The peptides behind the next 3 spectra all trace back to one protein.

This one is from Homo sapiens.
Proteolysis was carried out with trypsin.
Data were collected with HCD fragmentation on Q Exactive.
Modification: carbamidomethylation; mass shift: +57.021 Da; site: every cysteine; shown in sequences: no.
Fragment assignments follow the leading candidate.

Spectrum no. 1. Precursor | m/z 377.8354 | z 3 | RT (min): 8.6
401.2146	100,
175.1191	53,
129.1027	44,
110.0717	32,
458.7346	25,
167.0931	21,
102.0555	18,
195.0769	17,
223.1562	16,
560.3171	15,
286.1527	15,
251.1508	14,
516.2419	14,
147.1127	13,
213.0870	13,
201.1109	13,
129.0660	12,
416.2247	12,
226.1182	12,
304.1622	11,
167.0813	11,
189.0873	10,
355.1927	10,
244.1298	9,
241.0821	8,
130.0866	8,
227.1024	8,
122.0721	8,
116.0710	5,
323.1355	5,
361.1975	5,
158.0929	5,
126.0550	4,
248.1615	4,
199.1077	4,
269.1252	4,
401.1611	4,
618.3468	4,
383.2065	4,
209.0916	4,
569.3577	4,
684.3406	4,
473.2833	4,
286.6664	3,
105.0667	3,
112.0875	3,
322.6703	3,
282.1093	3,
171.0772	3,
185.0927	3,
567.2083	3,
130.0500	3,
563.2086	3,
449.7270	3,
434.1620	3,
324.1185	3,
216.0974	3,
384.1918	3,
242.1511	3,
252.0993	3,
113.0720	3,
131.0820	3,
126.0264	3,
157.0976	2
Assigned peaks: y1 +R 175.1191, y2 +E 304.1622, y3 +P 401.2146, y3^2 201.1109, y4 +D 516.2419, y5^2 +K 322.6703, y1-NH3 158.0929, y2-H2O 286.1527, y3-H2O 383.2065, y3-NH3 384.1918, b2-H2O 241.0821, a1 102.0555, imm. R-NH3 112.0875
Candidate sequences:
#1 EENDKDPER [near certain]

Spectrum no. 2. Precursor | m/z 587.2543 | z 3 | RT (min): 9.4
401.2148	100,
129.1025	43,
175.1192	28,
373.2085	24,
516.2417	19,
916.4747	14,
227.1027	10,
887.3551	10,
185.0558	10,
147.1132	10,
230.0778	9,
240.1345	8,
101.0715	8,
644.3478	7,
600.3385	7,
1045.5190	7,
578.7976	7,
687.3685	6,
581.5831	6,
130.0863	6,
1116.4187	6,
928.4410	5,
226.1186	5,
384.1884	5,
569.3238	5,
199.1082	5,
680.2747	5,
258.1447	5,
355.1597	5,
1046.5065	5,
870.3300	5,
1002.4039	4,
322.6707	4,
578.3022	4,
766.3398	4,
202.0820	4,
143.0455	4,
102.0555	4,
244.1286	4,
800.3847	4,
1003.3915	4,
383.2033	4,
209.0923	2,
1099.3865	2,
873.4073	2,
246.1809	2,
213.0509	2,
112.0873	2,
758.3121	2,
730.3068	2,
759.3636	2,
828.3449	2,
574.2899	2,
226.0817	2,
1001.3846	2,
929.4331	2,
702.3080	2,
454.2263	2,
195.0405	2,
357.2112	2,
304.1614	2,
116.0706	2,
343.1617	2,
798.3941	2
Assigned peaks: y1 +R 175.1192, y2 +E 304.1614, y3 +P 401.2148, y4 +D 516.2417, y5^2 +K 322.6707, y6 +D 759.3636, y7 +N 873.4073, b2 +DN 230.0778, b6 758.3121, b7 +E 887.3551, b8 +N 1001.3846, b9 +D 1116.4187, b11^2 +KD 680.2747, y3-H2O 383.2033, y3-NH3 384.1884, b2-NH3 213.0509, b7-NH3 870.3300, b9-NH3 1099.3865, a2 202.0820, parent-NH3^3 581.5831, int(PE-CO) 199.1082, int(PE-H2O) 209.0923, int(PE) 227.1027, int(DK) 244.1286, imm. Q 101.0715, imm. E 102.0555, imm. R-NH3 112.0873
Candidate sequences:
#1 DNQDREENDKDPER [near certain]

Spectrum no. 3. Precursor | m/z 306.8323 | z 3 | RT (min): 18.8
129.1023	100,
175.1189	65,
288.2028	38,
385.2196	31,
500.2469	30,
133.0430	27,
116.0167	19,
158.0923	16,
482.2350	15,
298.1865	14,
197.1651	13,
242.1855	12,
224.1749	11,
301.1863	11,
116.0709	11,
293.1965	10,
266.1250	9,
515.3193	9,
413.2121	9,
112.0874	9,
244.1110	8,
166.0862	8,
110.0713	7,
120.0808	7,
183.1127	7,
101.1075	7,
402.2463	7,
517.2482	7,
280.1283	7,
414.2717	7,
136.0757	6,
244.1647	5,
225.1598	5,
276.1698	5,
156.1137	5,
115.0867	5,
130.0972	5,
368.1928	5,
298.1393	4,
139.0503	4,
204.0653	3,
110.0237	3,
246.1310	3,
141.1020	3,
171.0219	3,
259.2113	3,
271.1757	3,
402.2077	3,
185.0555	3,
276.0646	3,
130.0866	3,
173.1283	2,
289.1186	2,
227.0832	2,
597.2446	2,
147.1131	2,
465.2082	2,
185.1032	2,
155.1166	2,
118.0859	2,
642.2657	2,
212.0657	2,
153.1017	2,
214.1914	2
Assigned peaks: y1 +R 175.1189, y2 +L 288.2028, y3 +N 402.2463, b2 +KL 242.1855, b4 +CD 517.2482, y1-NH3 158.0923, y2-NH3 271.1757, y3-NH3 385.2196, y4-NH3 500.2469, b2-H2O 224.1749, b2-NH3 225.1598, a1 101.1075, a2 214.1914, imm. R-NH3 112.0874, imm. C(cam) 133.0430
Candidate sequences:
#1 KLCDNLR [very likely]

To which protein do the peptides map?
Eukaryotic translation initiation factor 3 subunit A (EIF3A, Q14152).

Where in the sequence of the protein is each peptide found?
KLCDNLR (196-202), DNQDREENDKDPER (1212-1225), EENDKDPER (1217-1225).

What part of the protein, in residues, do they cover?
They cover 21 of 1382 residues (2%).